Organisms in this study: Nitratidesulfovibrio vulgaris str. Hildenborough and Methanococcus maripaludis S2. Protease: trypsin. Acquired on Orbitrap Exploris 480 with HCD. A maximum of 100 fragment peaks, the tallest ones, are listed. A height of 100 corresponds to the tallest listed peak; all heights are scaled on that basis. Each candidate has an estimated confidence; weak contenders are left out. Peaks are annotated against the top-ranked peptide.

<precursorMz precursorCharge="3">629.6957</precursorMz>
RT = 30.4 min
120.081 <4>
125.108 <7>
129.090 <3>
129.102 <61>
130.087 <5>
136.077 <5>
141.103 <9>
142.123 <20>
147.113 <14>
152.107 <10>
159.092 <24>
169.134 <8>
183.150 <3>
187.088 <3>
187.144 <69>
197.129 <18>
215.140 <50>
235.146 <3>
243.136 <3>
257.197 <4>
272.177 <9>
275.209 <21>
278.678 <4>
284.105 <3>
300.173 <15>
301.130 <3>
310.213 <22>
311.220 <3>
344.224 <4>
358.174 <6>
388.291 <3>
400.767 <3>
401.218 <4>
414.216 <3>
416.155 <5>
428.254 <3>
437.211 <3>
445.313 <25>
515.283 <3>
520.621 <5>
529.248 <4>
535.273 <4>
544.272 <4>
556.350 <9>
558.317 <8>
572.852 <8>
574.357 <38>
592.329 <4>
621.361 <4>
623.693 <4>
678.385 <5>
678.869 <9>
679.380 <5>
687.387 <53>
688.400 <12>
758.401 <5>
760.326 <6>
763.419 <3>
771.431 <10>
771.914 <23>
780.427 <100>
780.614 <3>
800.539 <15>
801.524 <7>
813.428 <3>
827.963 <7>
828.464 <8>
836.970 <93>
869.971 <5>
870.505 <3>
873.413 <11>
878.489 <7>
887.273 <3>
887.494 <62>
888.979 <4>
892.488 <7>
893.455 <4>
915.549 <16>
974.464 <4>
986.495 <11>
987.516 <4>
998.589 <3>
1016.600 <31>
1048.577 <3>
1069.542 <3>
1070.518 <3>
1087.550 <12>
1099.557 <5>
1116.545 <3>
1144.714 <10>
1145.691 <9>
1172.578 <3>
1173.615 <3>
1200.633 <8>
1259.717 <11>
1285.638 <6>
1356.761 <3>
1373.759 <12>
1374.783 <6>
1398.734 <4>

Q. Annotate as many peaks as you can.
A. 147.113 is y1+, 275.209 is y2+, 388.291 is y3+, 445.313 is y4+, 574.357 is y5+, 344.224 is y6++, 400.767 is y7++, 915.549 is y8+, 1016.600 is y9+, 572.852 is y10++, 1259.717 is y11+, 1373.759 is y12+, 687.387 is y12++, 780.427 is y13++, 520.621 is y13+++, 836.970 is y14++, 558.317 is y14+++, 887.494 is y15++, 215.140 is b2+, 1087.550 is b9+, 544.272 is b9++, 1200.633 is b10+, 129.102 is y1-H2O+, 130.087 is y1-NH3+, 257.197 is y2-H2O+, 556.350 is y5-H2O+, 278.678 is y5-H2O++, 998.589 is y9-H2O+, 621.361 is y11-H2O++, 678.385 is y12-H2O++, 678.869 is y12-NH3++, 771.431 is y13-H2O++, 771.914 is y13-NH3++, 827.963 is y14-H2O++, 828.464 is y14-NH3++, 878.489 is y15-H2O++, 197.129 is b2-H2O+, 310.213 is b3-H2O+, 1069.542 is b9-H2O+, 1070.518 is b9-NH3+, 535.273 is b9-H2O++, 187.144 is a2+, 623.693 is precursor-H2O+++, 243.136 is internal-IE, 272.177 is internal-LW-CO, 300.173 is internal-LW, 301.130 is internal-WN, 358.174 is internal-NDK, 401.218 is internal-TLW, 414.216 is internal-LWN, 416.155 is internal-WND, 428.254 is internal-EGLK, 159.092 is Imm-W

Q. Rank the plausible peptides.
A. LTLWNDKTDLIEGLKK
Match probability: 0.99